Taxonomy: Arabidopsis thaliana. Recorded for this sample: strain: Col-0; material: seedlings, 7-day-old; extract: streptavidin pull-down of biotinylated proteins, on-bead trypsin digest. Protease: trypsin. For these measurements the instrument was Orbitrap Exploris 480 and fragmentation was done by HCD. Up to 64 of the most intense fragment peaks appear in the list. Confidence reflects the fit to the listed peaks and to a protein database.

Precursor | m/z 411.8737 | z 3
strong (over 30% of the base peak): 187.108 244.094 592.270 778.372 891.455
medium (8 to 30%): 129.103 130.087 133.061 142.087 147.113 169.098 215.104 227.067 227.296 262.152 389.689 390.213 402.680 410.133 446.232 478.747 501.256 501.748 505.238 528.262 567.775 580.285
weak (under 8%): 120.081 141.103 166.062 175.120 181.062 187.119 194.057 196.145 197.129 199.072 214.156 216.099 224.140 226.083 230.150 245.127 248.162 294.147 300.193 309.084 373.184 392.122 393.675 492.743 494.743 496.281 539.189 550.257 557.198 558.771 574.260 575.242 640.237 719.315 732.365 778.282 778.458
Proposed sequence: VDQLK(+58.01)SDQSR
Est. probability: 0.75
Fragment matches:
  592.27 y5
  187.11 a2
  778.37 y6
  244.09 DQ internal
  891.46 y7
  501.75 y8-17^2
  390.21 y3
  501.26 y8-18^2
  567.78 y9^2
  389.69 y6^2
  505.24 y4
  215.10 b2
  446.23 y7^2
  262.15 y2
  175.12 y1
  216.10 QS internal
  574.26 y5-18
  373.18 y3-17
  300.19 LK(+58.01) internal
  575.24 y5-17
  245.13 y2-17
  558.77 y9-18^2